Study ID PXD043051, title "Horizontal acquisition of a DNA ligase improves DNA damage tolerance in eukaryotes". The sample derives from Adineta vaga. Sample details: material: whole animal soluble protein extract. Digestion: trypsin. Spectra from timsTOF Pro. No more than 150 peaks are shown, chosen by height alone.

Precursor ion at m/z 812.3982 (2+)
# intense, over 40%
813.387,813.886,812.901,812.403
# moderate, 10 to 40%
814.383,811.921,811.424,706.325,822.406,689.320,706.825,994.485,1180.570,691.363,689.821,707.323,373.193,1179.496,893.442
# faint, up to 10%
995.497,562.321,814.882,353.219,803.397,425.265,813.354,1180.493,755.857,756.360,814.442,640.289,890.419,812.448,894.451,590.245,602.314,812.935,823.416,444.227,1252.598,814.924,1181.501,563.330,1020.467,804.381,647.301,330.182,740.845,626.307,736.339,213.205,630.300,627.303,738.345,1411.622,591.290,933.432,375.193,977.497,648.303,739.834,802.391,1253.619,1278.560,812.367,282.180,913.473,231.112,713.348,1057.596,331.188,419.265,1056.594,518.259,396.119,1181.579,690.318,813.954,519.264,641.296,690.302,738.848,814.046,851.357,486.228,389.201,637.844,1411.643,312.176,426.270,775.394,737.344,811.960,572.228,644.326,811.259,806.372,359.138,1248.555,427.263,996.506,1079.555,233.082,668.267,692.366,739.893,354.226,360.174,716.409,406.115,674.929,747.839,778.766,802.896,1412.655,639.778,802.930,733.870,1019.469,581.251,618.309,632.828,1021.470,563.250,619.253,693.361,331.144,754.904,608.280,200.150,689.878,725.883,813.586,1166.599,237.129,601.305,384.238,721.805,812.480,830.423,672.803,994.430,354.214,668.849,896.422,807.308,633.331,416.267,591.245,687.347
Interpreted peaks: 312.18 (y2) | 425.27 (y3) | 562.32 (y4) | 691.36 (y5) | 822.41 (y6) | 893.44 (y7) | 994.49 (y8) | 1180.57 (y9) | 626.31 (y10++) | 1411.64 (y11) | 706.33 (y11++) | 755.86 (y12++) | 373.19 (b3) | 444.23 (b4) | 630.30 (b5) | 802.39 (b7) | 933.43 (b8) | 713.35 (b6-H2O) | 602.31 (a5) | 803.40 (precursor-H2O++) | 812.40 (precursor++) | 331.14 (internal VC[Carbamidomethyl]A) | 426.27 (y3 M+1) | 692.37 (y5 M+1) | 706.83 (y11++ M+1) | 707.32 (y11++ M+2) | 756.36 (y12++ M+1) | 812.90 (precursor++ M+1) | 823.42 (y6 M+1) | 894.45 (y7 M+1) | 995.50 (y8 M+1) | 996.51 (y8 M+2) | 1181.58 (y9 M+1) | 1412.66 (y11 M+1)
Possible sequences:
1) IVC[Carbamidomethyl]AWTAMEHIHR | near certain, 99%
Modifications: carbamidomethylation on C3
Chemical formula: C71H110N22O18S2
Share of listed intensity explained: 34%
Backbone bonds with an ion: 11 of 12
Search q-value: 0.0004
Precursor neutral mass: 1622.782 Da
Stretches of unproven order: H12-R13